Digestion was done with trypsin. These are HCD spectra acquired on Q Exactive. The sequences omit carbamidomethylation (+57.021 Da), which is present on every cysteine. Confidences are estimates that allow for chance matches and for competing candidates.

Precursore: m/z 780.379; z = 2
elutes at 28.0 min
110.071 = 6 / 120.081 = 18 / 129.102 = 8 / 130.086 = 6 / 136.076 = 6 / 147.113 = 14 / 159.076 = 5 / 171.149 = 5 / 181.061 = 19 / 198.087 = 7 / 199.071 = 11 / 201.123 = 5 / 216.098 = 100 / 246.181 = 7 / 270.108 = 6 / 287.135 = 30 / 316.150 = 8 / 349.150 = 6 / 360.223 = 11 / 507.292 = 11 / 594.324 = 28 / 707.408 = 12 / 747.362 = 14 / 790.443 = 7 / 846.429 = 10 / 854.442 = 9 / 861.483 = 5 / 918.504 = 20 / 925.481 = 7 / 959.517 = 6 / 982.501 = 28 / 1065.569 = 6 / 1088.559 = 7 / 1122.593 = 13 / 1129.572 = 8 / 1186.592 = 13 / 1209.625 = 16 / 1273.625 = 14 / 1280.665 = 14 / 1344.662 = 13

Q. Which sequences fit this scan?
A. SQASGFGAM[Oxidation]ISFNVK
Estimated probability: 0.99

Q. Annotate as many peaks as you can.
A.
immonium F 120.08
y1-H2O 129.10
y1-NH3 130.09
y1 147.11
AS internal 159.08
b2-H2O 198.09
b2-NH3 199.07
IS internal 201.12
b2 216.10
y2 246.18
b3-NH3 270.11
b3 287.14
SFN internal 349.15
y3 360.22
y4 507.29
y5 594.32
y6 707.41
y7-CH4SO 790.44
y7 854.44
y8-CH4SO 861.48
y9-CH4SO 918.50
y8 925.48
y9 982.50
y10-CH4SO 1065.57
y11-CH4SO 1122.59
y10 1129.57
y11 1186.59
y12-CH4SO 1209.63
y12 1273.63
y13-CH4SO 1280.67
y13 1344.66